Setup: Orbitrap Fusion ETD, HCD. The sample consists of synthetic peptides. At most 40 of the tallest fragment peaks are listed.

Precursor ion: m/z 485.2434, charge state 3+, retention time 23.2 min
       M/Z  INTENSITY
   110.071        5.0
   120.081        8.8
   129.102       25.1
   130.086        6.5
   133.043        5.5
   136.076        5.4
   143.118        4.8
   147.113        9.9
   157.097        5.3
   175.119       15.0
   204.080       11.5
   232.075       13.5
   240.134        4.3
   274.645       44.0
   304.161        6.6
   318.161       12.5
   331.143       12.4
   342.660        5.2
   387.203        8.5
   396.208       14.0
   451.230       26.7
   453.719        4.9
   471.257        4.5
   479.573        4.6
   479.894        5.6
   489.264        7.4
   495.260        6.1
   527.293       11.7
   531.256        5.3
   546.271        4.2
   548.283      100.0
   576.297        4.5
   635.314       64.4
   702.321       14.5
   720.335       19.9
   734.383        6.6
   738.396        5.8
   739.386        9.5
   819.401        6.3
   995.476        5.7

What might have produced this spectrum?
C[Carbamidomethyl]AVKSSSVSPFER
Est. probability: 99%

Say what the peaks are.
imm. F: 120.081
a1: 133.043
y1: 175.119
a2: 204.080
b2: 232.075
y4²⁺: 274.645
y2: 304.161
y5²⁺: 318.161
b3: 331.143
y3: 451.230
b9²⁺: 453.719
y4-NH3: 531.256
b5: 546.271
y4: 548.283
y5: 635.314
b7-H2O: 702.321
b7: 720.335
y6: 734.383
b8: 819.401
y9: 995.476

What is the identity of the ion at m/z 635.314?
That peak, m/z 635.314, is y5: the last 5 residues (SPFER), charge 1+.